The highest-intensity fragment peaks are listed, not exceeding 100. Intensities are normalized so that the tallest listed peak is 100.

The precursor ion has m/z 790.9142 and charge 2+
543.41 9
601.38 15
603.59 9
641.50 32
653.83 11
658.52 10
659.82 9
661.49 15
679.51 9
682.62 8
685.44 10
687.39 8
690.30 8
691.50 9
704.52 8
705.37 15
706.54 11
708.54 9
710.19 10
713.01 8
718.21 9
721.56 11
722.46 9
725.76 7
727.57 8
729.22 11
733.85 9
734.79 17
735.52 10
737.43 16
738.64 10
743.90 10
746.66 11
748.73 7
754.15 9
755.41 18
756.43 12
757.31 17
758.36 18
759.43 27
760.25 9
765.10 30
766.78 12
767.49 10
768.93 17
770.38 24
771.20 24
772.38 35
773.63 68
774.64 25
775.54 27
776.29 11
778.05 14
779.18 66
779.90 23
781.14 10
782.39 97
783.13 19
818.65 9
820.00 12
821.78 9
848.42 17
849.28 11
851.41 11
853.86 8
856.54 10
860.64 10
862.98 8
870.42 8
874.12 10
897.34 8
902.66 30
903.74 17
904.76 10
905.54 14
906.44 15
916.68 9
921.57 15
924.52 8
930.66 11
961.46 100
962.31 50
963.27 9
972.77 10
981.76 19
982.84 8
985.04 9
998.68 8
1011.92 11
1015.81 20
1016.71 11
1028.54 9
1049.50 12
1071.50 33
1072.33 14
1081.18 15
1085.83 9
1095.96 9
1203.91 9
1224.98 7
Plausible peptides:
* IYTSTIEIQDELR - strong, 95%
Precursor mass error: +2.8 ppm; Bond coverage: 5 of 12; Protein: DNA/RNA-binding protein Alba-like domain-containing protein (SELMODRAFT_129805, D8QUM1); Species: Selaginella moellendorffii; Order taken from the database: I1-T3, S4-T5, Q9-R13
Fragment assignments:
y6	773.63
y7	902.66
y8	1015.81
y10	1203.91
b6	679.51
b8	921.57
y8-17	998.68
y12-18^2	725.76
b6-18	661.49
precursor-18^2	782.39
y6 13C	774.64
y7 13C	903.74
y8 13C	1016.71

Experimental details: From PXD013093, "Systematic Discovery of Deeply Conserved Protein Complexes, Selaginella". This one is from Selaginella moellendorffii. Conditions of this sample: run type: fraction series; material: green tissue; extract: native protein extract, size exclusion chromatography; fraction: SEC fraction 04. The enzyme used for digestion was trypsin. MS/MS acquired on Orbitrap Fusion Lumos. Fragment m/z values are accurate only to about 0.5.